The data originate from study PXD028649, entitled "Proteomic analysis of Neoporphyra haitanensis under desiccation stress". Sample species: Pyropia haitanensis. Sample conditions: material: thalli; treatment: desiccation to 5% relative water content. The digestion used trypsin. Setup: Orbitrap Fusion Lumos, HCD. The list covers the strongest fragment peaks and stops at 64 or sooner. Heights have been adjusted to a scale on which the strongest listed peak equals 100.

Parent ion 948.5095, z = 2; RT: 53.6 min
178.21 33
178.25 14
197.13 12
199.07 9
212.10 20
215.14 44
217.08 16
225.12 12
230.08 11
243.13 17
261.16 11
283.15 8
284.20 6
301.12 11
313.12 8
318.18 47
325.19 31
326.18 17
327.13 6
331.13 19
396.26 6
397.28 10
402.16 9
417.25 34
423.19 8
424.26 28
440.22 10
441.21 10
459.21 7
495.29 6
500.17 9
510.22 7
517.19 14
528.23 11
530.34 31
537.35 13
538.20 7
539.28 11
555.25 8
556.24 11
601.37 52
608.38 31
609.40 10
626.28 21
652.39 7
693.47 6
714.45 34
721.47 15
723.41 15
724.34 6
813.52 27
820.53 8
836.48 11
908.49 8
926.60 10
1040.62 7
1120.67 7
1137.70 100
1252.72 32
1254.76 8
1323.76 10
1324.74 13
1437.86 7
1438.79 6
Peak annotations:
261.16	y2
318.18	y3
417.25	y4
530.34	y5
601.37	y6
714.45	y7
813.52	y8
926.60	y9
1137.70	y11
1252.72	y12
1323.76	y13
243.13	b2
459.21	b4
1120.67	y11-NH3
225.12	b2-H2O
326.18	b3-H2O
555.25	b5-H2O
626.28	b6-H2O
215.14	a2
199.07	int TD-H2O
212.10	int PN
217.08	int TD
230.08	int DN
284.20	int VIA
313.12	int TDN-H2O
325.19	int PNI
327.13	int DPN
331.13	int TDN
397.28	int IVIA
402.16	int TDNA
424.26	int PNIV
537.35	int PNIVI
608.38	int PNIVIA
Candidate sequences: {"ELTDNADPNIVIALVGNK": "confident, 99%"}
Mods: none; Elemental formula: C82H138N22O29; Calculated mass: 1895.0000 Da; Mass error: +2.3 ppm; Observed mass: 1895.004 Da; Order taken from the database: E1-L2, T3-D4, P8-N9, N17-K18